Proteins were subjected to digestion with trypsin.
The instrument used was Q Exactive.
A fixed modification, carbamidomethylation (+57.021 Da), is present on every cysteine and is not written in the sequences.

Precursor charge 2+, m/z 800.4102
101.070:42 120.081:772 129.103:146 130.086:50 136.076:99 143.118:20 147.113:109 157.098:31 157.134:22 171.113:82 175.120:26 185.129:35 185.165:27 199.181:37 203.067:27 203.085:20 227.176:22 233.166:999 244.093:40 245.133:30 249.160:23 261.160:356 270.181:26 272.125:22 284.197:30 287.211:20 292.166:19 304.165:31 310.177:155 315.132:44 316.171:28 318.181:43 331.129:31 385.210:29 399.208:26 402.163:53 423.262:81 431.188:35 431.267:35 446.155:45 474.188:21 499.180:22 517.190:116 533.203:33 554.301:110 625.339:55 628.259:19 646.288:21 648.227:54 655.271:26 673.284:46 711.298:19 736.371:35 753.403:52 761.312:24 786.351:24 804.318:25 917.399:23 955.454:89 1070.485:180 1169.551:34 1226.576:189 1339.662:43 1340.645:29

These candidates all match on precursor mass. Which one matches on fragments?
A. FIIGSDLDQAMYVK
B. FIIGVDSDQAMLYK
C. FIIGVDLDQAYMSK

The answer is B, FIIGVDSDQAMLYK.

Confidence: 99%
Explained peaks:
147.113,y1
310.177,y2
423.262,y3
554.301,y4
625.339,y5
753.403,y6
955.454,y8
1070.485,y9
1169.551,y10
1226.576,y11
1339.662,y12
261.160,b2
431.267,b4
129.103,y1-18
130.086,y1-17
292.166,y2-18
736.371,y6-17
233.166,a2
143.118,int(IG-28)
157.098,int(GV)
171.113,int(IG)
199.181,int(II-28)
203.067,int(DS)
203.085,int(AM)
227.176,int(II)
244.093,int(DQ)
245.133,int(ML)
270.181,int(IGV)
272.125,int(GVD)
284.197,int(IIG)
315.132,int(DQA)
316.171,int(AML)
385.210,int(IGVD)
402.163,int(SDQA)
446.155,int(DSDQ)
101.070,Q immonium
120.081,F immonium
136.076,Y immonium